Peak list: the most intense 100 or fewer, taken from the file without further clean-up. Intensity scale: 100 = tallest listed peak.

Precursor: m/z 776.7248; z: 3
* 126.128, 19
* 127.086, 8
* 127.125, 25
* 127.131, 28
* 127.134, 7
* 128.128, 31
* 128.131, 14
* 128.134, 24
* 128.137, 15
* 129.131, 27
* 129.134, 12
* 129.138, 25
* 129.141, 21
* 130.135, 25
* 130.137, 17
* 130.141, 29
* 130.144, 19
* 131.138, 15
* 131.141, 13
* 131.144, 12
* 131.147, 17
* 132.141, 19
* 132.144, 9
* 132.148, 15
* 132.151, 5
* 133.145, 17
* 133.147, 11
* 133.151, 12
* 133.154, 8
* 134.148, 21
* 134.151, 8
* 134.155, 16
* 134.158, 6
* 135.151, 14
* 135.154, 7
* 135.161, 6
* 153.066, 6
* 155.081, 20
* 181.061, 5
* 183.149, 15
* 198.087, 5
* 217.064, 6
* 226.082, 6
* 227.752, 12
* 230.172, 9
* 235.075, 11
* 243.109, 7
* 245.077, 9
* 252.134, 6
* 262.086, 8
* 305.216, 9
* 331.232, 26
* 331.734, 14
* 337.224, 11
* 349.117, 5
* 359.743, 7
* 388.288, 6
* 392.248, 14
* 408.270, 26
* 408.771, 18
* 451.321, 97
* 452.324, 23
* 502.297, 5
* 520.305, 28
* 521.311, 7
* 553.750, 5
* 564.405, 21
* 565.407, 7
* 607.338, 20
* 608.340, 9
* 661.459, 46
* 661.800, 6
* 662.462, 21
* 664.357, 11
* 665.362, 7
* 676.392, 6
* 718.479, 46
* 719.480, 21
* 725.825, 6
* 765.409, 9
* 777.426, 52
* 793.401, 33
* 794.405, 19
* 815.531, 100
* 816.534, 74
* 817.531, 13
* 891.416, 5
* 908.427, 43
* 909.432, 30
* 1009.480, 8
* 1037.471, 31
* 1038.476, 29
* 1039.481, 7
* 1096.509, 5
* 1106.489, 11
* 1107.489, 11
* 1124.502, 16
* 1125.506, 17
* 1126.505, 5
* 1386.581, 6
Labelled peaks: tag reporter (126.128), int(PG-CO) (127.086), tag reporter (127.125), tag reporter (127.131), tag reporter (127.134), tag reporter (128.128), tag reporter (128.131), tag reporter (128.134), tag reporter (128.137), tag reporter (129.131), tag reporter (129.134), tag reporter (129.138), tag reporter (129.141), tag reporter (130.135), tag reporter (130.137), tag reporter (130.141), tag reporter (130.144), tag reporter (131.138), tag reporter (131.141), tag reporter (131.144), tag reporter (131.147), tag reporter (132.141), tag reporter (132.144), tag reporter (132.148), tag reporter (132.151), tag reporter (133.145), tag reporter (133.147), tag reporter (133.151), tag reporter (133.154), tag reporter (134.148), tag reporter (134.151), tag reporter (134.155), tag reporter (134.158), tag reporter (135.151), tag reporter (135.154), tag reporter (135.161), int(PG) (155.081), int(SM(ox)-H2O) (217.064), int(SM(ox)) (235.075), int(NQ) (243.109), int(ED) (245.077), int(PGP) (252.134), int(M(ox)N) (262.086), whole tag (305.216), y3 2+ (331.232), y3 2+ isotope (331.734), int(SM(ox)N) (349.117), y4 2+ (359.743), b1 (392.248), y5 2+ (408.270), y5 2+ isotope (408.771), y1 (451.321), y1 isotope (452.324), b2-H2O (502.297), b2 (520.305), b2 isotope (521.311), y2 (564.405), y2 isotope (565.407), b3 (607.338), b3 isotope (608.340), y3 (661.459), y3 isotope (662.462), b4 (664.357), b4 isotope (665.362), y4 (718.479), y4 isotope (719.480), a5 (765.409), b5 (793.401), b5 isotope (794.405), y5 (815.531), y5 isotope (816.534), y5 2nd isotope (817.531), b6 (908.427), b6 isotope (909.432), a7 (1009.480), b7 (1037.471), b7 isotope (1038.476), b7 2nd isotope (1039.481), a8 (1096.509), b8-H2O (1106.489), b8-H2O isotope (1107.489), b8 (1124.502), b8 isotope (1125.506), b8 2nd isotope (1126.505)
First choice: (tmtpro)-SQSGEDESM(ox)NQPGPIK(tmtpro) (confident)
Mods: a TMTpro tag on the N-terminus, oxidation on M9 and a TMTpro tag on K16
Formula: C84[13C]14H160N22[15N]4O36S
Calculated monoisotopic mass: 2327.1560 Da
Intensity explained: 91%
Backbone bonds with an ion: 13 of 15
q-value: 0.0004
From protein: Peroxisomal ATPase PEX1 (PEX1, O43933)
Organism: Homo sapiens
Precursor neutral mass: 2327.153 Da
Residues whose order the peaks leave open: M9-Q11

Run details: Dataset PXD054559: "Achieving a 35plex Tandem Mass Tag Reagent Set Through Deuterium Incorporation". The sample under study is from Homo sapiens. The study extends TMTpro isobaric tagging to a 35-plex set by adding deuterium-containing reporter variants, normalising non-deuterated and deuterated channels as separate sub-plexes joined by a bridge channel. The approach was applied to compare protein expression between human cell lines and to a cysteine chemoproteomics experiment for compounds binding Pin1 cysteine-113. The sample: material: cells. For digestion, trypsin was used. Precursor fragmentation: HCD.